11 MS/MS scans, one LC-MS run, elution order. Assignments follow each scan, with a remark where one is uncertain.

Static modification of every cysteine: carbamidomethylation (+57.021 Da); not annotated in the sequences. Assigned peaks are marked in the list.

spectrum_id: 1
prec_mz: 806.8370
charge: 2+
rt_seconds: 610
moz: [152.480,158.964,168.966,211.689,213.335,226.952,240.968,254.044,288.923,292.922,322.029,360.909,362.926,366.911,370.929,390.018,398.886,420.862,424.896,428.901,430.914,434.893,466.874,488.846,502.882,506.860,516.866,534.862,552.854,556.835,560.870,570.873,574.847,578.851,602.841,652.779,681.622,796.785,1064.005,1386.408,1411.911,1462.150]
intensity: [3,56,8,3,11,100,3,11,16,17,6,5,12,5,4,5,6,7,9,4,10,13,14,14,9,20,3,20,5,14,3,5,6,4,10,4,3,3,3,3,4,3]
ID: unassigned

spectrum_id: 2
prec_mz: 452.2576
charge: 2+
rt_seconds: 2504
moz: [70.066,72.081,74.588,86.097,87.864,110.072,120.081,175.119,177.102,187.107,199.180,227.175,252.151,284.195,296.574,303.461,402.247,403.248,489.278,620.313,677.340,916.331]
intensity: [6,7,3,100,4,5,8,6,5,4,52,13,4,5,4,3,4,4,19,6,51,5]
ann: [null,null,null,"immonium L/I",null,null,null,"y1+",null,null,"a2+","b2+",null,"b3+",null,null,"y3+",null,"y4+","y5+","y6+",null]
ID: LLGMSGK(+42.01)R
Estimated probability: 90%
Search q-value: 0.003
Protein: Nucleophosmin (Npm1, Q61937)
Protein positions: 135-142

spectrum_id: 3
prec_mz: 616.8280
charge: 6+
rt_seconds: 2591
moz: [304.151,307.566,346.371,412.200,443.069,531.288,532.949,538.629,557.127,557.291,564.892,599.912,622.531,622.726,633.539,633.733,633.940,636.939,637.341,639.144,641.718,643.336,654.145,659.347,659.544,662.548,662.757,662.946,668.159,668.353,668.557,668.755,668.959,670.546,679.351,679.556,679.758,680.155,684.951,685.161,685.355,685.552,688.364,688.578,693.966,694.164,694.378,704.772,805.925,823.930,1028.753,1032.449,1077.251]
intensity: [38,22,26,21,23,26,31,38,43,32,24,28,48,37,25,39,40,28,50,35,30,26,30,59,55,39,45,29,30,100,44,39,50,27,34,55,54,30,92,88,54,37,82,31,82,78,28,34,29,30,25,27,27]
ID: unidentified

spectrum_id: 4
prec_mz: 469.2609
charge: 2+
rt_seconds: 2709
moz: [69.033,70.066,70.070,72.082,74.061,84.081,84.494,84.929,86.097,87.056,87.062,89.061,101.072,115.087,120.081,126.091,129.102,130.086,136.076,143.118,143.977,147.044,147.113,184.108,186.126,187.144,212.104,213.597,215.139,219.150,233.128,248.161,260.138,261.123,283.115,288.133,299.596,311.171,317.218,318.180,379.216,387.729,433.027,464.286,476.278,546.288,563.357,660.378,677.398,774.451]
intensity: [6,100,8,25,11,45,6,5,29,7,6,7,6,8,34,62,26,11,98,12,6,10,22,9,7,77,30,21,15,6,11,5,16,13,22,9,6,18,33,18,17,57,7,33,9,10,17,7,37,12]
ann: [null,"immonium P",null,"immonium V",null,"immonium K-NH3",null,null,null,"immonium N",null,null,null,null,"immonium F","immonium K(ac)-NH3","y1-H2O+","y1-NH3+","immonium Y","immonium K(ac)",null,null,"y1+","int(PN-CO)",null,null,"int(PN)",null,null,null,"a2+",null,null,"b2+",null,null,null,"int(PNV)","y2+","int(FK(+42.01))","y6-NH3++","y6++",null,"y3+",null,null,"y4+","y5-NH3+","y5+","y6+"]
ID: YPNVFK(+42.01)K
Estimated probability: 95%
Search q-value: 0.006
Protein: S-adenosylhomocysteine hydrolase-like protein 1 (Ahcyl1, Q80SW1)
Protein positions: 241-247

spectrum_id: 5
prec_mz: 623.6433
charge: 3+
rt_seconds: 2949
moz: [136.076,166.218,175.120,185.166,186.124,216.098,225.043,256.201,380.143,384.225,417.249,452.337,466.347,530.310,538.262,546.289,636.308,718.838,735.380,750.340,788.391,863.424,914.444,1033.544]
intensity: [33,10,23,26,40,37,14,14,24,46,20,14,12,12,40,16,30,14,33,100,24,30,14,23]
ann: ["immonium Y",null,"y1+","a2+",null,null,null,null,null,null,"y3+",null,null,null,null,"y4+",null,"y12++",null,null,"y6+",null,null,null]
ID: IVYGHLDDPANQEIER
Estimated probability: 90%
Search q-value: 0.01
Protein: Aconitate hydratase, mitochondrial (Aco2, Q99KI0)
Protein positions: 69-84

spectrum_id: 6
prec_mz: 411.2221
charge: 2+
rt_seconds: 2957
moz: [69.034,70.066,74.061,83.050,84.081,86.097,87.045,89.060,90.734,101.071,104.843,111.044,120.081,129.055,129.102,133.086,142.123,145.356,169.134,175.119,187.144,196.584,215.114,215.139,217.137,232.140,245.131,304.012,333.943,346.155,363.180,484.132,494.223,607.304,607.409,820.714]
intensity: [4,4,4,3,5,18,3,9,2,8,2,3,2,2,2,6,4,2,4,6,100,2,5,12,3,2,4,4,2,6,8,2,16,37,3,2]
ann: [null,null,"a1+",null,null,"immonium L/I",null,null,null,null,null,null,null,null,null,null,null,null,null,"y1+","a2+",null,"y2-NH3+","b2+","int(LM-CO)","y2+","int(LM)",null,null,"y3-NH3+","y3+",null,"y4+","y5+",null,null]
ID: TILMMGR
Estimated probability: 90%
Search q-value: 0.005
Protein: Elongation factor 2 (Eef2, P58252)
Protein positions: 450-456

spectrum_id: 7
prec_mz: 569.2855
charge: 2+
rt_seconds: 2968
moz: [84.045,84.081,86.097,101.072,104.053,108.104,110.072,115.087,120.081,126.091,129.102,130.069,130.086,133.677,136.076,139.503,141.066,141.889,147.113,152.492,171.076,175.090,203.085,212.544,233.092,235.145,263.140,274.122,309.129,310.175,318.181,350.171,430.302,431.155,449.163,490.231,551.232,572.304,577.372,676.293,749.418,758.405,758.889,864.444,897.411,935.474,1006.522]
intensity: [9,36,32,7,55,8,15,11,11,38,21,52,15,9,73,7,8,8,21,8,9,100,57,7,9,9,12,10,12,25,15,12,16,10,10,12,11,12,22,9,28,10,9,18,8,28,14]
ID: unknown

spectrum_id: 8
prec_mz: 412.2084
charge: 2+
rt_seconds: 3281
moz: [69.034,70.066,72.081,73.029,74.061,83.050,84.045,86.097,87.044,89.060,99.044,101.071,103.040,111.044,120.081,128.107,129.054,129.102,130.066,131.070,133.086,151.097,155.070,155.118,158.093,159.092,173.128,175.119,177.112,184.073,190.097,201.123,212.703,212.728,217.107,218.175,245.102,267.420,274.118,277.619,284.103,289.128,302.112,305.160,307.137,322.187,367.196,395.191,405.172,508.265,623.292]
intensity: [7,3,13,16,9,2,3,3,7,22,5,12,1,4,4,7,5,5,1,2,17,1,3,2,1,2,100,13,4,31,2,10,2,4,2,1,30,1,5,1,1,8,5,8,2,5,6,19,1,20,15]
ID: none found

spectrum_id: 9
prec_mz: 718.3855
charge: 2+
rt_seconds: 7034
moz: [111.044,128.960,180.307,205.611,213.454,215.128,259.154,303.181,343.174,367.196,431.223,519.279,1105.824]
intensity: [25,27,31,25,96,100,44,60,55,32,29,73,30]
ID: unknown

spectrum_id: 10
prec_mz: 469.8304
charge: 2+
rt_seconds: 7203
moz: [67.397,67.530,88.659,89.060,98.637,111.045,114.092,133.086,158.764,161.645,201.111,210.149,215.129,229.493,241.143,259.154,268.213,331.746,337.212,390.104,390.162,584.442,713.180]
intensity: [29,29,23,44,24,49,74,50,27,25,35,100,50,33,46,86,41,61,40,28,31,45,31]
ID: unidentified

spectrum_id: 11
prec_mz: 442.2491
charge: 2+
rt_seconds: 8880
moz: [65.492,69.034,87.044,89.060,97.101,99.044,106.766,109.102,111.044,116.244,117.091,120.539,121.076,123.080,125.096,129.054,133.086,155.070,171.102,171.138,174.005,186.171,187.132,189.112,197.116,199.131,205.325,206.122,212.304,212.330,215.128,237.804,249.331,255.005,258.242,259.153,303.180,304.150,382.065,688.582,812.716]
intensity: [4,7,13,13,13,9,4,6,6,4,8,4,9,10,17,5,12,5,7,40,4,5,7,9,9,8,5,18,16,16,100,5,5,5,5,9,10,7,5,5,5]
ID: no reliable match

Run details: The sample comes from Mus musculus. The study follows how protein lysine acetylation changes during differentiation of mouse 3T3-L1 preadipocytes into mature adipocytes. Cells were sampled at the start of differentiation (day 0), an intermediate stage (day 5) and a terminal stage (day 10) in triplicate, and acetylated peptides were enriched and quantified label-free. Experimental condition: strain: 3T3-L1; material: differentiating adipocyte cells; extract: acetyl-lysine peptide immunoaffinity enrichment. Proteins were cut into peptides with trypsin. Acquisition was done on Q Exactive HF.